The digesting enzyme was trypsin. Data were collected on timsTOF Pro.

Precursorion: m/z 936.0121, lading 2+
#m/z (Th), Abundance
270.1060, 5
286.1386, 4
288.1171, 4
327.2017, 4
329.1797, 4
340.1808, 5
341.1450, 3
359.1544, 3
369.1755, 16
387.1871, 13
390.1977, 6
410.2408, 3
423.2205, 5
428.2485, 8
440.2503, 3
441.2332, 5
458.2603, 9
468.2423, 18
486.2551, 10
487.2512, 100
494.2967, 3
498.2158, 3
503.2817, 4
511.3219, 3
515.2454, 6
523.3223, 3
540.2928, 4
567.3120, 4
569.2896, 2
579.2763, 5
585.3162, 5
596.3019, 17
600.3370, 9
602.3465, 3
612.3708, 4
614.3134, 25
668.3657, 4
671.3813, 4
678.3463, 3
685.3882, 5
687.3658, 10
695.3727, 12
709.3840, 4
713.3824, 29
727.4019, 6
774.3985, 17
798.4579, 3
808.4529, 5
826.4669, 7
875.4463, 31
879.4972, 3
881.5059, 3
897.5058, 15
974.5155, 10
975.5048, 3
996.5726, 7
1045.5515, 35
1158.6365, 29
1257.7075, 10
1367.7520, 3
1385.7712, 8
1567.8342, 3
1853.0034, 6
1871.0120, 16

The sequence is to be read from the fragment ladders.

Precursor m/z 936.0121, charge 2+, neutral mass 1870.010 Da.

y series, read from the C-terminus, starting from water plus a proton (19.018):
y? 390.1977: +371.1799 = a stretch that the mass alone does not identify
y? 487.2512: +97.0535 = P
y? 600.3370: +113.0858 = L/I
y? 687.3658: +87.0288 = S
y? 774.3985: +87.0327 = S
y? 875.4463: +101.0478 = T
y? 974.5155: +99.0692 = V
y? 1045.5515: +71.0360 = A
y? 1158.6365: +113.0850 = L/I
y? 1257.7075: +99.0710 = V
y? 1385.7712: +128.0637 = Q
Step from the last y ion to MH+: 485.25 = a stretch that the mass alone does not identify

b series, N-terminal end first, starting from the mass of a proton (1.007):
b? 286.1386: +285.1313 = possibly E + R, or V + W (order not shown)
b? 387.1871: +101.0485 = T
b? 486.2551: +99.0680 = V
b? 614.3134: +128.0583 = Q
b? 713.3824: +99.0690 = V
b? 826.4669: +113.0845 = L/I
b? 897.5058: +71.0389 = A
b? 996.5726: +99.0668 = V

So far the sequence reads [285.1313]TVQVLAVTSSLP[371.1799], with masses in place of the unread parts. I and L are not distinguished.

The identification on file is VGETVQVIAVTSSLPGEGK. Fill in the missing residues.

Gap 285.1313 -> VGE (285.132)
Gap 371.1799 -> GEGK (371.180)
Whole peptide: calculated 1870.005 Da, measured 1870.010.

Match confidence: high, 99%
Explained peaks: 390.1977 y4 | 487.2512 y5 | 600.3370 y6 | 687.3658 y7 | 774.3985 y8 | 875.4463 y9 | 974.5155 y10 | 1045.5515 y11 | 1158.6365 y12 | 1257.7075 y13 | 1385.7712 y14 | 286.1386 b3 | 387.1871 b4 | 486.2551 b5 | 614.3134 b6 | 713.3824 b7 | 826.4669 b8 | 897.5058 b9 | 996.5726 b10 | 369.1755 b4-H2O | 468.2423 b5-H2O | 596.3019 b6-H2O | 695.3727 b7-H2O | 808.4529 b8-H2O | 879.4972 b9-H2O | 1367.7520 b14-NH3 | 458.2603 a5 | 685.3882 a7 | 1871.0120 p | 270.1060 internal GET-H2O | 288.1171 internal GET | 327.2017 internal VQV | 329.1797 internal TVQ | 341.1450 internal PGEG | 428.2485 internal TVQV